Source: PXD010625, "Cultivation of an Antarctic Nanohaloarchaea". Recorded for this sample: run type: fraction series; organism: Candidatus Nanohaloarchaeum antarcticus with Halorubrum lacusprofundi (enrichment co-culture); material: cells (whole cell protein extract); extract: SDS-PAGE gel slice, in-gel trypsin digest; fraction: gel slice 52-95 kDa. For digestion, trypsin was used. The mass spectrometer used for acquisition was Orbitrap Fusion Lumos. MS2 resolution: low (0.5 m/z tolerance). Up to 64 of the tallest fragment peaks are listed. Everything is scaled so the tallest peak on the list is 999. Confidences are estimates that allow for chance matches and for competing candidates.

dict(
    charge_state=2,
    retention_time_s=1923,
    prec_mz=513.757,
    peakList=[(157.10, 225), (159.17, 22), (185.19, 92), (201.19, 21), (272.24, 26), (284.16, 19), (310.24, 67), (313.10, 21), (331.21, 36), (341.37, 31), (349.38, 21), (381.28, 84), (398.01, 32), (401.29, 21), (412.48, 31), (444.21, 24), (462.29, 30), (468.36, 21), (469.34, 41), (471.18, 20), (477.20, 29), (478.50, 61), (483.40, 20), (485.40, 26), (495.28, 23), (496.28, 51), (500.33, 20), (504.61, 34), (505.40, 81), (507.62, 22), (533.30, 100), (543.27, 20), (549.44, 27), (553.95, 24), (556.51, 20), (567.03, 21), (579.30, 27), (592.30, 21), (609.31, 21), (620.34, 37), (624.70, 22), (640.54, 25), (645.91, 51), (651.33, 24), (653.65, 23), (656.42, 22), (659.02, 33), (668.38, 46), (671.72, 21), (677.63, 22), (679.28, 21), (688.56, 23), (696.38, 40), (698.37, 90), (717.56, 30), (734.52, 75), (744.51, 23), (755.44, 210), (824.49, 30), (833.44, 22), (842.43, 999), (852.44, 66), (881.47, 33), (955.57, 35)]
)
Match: ALSGWMAYK [99%]
Modifications: none
Monoisotopic mass: 1025.5004 Da
Share of listed intensity explained: 55%
Bond coverage: 6 of 8
Stretches of unproven order: W5-M6, Y8-K9
Matched peaks:
157.10	a2
159.17	immonium W
185.19	b2
272.24	b3
310.24	y2
381.28	y3
495.28	y4-NH3
698.37	y5
755.44	y6
824.49	y7-H2O
842.43	y7
852.44	a8
955.57	y8